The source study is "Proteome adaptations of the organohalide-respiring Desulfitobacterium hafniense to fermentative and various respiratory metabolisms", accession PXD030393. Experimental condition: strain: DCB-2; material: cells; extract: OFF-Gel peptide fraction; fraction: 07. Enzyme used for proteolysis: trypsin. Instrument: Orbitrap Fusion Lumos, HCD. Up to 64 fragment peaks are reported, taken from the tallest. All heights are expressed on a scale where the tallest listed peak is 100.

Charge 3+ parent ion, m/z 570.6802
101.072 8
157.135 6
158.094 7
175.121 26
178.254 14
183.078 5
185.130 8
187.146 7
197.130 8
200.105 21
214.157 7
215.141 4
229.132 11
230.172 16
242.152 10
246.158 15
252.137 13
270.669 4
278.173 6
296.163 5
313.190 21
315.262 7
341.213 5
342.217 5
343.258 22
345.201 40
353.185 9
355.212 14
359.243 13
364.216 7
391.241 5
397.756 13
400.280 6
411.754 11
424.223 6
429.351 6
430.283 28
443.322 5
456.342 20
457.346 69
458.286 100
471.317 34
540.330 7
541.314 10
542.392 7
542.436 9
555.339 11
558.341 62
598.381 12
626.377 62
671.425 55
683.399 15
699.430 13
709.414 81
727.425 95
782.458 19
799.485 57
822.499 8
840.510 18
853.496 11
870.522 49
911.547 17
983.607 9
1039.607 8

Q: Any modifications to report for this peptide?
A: Yes, the following: a TMT 6/10/11-plex tag on the N-terminus.

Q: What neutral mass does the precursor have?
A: Taking the proton mass 1.00728 off the m/z and then multiplying by 3 gives 1709.019 Da.

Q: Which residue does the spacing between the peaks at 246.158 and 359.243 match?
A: With a residue mass of 113.084, leucine or isoleucine (L/I) matches the gap of 113.085.

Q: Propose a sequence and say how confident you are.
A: (tmt)-DIPATLAQIQALAR (confidence 0.99)

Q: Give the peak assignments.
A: 175.121 y1 | 246.158 y2 | 359.243 y3 | 430.283 y4 | 558.341 y5 | 671.425 y6 | 799.485 y7 | 870.522 y8 | 983.607 y9 | 345.201 b1 | 458.286 b2 | 555.339 b3 | 626.377 b4 | 727.425 b5 | 840.510 b6 | 911.547 b7 | 1039.607 b8 | 158.094 y1-NH3 | 229.132 y2-NH3 | 342.217 y3-NH3 | 541.314 y5-NH3 | 782.458 y7-NH3 | 853.496 y8-NH3 | 709.414 b5-H2O | 822.499 b6-H2O | 598.381 a4 | 699.430 a5 | 157.135 internal-LA-CO | 185.130 internal-LA | 187.146 internal-TL-CO | 197.130 internal-TL-H2O | 200.105 internal-AQ | 214.157 internal-QI-CO | 215.141 internal-TL | 242.152 internal-QI | 313.190 internal-LAQ | 101.072 imm. Q | 230.172 cleaved tag

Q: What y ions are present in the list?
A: y1, y2, y3, y4, y5, y6, y7, y8 and y9.

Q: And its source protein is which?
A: 4-hydroxy-3-methylbut-2-en-1-yl diphosphate synthase (flavodoxin) (ispG, B8FR29), residues 34 to 47.